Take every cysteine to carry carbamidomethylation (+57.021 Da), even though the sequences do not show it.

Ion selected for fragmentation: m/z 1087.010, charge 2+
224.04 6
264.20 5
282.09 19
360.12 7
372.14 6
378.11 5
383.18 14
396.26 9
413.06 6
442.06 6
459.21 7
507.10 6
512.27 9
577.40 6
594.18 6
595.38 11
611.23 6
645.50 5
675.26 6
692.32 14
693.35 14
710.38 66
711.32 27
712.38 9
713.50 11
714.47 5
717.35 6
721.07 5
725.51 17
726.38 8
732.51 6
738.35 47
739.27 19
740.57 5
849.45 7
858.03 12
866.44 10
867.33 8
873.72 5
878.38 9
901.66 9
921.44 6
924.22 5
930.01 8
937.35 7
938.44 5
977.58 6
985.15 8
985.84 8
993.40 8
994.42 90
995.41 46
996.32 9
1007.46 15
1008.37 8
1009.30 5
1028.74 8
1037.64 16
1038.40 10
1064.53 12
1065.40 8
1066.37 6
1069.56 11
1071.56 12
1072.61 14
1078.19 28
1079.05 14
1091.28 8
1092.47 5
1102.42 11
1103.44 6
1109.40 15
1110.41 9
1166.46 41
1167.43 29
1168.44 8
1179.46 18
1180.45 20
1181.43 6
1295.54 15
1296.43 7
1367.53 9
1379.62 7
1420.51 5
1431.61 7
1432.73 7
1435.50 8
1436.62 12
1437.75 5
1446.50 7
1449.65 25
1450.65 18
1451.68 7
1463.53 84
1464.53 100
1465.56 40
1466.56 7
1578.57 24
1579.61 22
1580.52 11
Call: VSQGSK(+8.01)DPAEGDGAQPEETPR(+10.01) (high)
Modifications: a heavy SILAC label on K6 and a heavy SILAC label on R21; Theoretical neutral mass: 2172.0050 Da; Cleavages seen: 16 of 20; Protein match: Neutral alpha-glucosidase AB (GANAB, Q14697); Protein positions: 186-206; Precursor neutral mass: 2172.005 Da; Residues whose order the peaks leave open: S2-Q3, P8-A9, P16-E17, P20-R21
Annotation:
264.20  y2-H2O+
282.09  y2+
372.14  b4+
383.18  y3+
442.06  b5-NH3+
459.21  b5+
512.27  y4+
577.40  b6-H2O+
595.38  b6+
692.32  b7-H2O+
710.38  b7+
711.32  b7+ isotope
732.51  y14++
738.35  y6+
739.27  y6+ isotope
858.03  y16++
866.44  y7+
878.38  b9+
930.01  y18++
937.35  y8+
938.44  y8+ isotope
994.42  y9+
995.41  y9+ isotope
1007.46  b10+
1008.37  b10+ isotope
1037.64  y20++
1064.53  b11+
1065.40  b11+ isotope
1078.19  parent-H2O++
1109.40  y10+
1110.41  y10+ isotope
1166.46  y11+
1167.43  y11+ isotope
1179.46  b12+
1295.54  y12+
1296.43  y12+ isotope
1435.50  b15+
1446.50  y14-NH3+
1463.53  y14+
1578.57  y15+
1579.61  y15+ isotope

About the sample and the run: Source organism: Homo sapiens. MS/MS acquired on Orbitrap Fusion. The fragment scans are low resolution (about ±0.5 m/z).